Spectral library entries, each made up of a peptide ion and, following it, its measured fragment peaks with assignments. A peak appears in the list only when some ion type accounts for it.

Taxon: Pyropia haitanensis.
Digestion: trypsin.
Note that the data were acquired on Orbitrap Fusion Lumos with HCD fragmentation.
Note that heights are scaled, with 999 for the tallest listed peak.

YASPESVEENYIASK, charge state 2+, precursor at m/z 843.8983
[147.113,102] y1
[157.097,131] SP-CO internal
[159.076,46] AS internal
[185.092,136] SP internal
[199.108,244] PE-CO internal
[207.113,495] a2
[216.134,56] y2-H2O
[227.103,370] PE internal
[234.145,301] y2
[235.108,591] b2
[278.116,41] NY internal
[296.126,250] SPE-H2O internal
[305.184,478] y3
[314.137,375] SPE internal
[322.141,192] b3
[373.136,44] EEN internal
[401.171,81] SPES internal
[407.159,58] ENY internal
[413.207,70] PESV internal
[418.269,225] y4
[581.335,145] y5
[635.272,55] b6
[671.298,74] PESVEE internal
[674.330,140] y12-H2O++
[683.337,472] y12++
[695.374,229] y6
[717.847,63] y13-H2O++
[726.854,53] y13++
[727.352,58] y13++ M+1
[824.421,304] y7
[835.387,41] parent-NH3++
[935.453,73] y8-H2O
[953.465,756] y8
[1052.535,386] y9
[1121.551,67] y10-H2O
[1139.569,999] y10
[1250.595,120] y11-H2O
[1268.611,401] y11
[1348.622,45] y12-NH3
[1365.663,482] y12
[1452.708,168] y13
Confidence in the match: 0.99